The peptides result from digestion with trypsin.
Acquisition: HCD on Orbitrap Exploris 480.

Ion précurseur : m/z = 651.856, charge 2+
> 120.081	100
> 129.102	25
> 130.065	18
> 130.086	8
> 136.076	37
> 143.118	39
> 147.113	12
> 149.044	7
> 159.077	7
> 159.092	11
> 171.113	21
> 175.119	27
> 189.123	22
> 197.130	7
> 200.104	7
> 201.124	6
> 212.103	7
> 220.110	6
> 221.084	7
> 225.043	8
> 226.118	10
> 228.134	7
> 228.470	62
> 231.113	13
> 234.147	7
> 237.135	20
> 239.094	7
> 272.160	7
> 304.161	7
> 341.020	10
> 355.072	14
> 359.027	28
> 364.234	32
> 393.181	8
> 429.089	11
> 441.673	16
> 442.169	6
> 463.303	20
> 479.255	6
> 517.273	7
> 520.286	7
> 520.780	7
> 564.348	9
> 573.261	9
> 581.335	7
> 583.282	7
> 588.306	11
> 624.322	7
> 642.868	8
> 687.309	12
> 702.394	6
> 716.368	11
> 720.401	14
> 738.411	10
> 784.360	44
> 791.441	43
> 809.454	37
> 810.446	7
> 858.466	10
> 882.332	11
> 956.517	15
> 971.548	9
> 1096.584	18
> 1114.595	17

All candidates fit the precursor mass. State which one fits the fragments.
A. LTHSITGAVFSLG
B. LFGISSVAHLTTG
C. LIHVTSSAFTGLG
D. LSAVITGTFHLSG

Which one? C, LIHVTSSAFTGLG.

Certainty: 99%
Labelled peaks:
120.081 imm(F)
171.113 y2-H2O
189.123 y2
228.134 y3-H2O
272.160 internal TGL
364.234 b3
463.303 b4
520.286 b10-H2O(2+)
564.348 b5
720.401 b7-H2O
738.411 b7
791.441 b8-H2O
809.454 b8
956.517 b9
1096.584 b11-H2O
1114.595 b11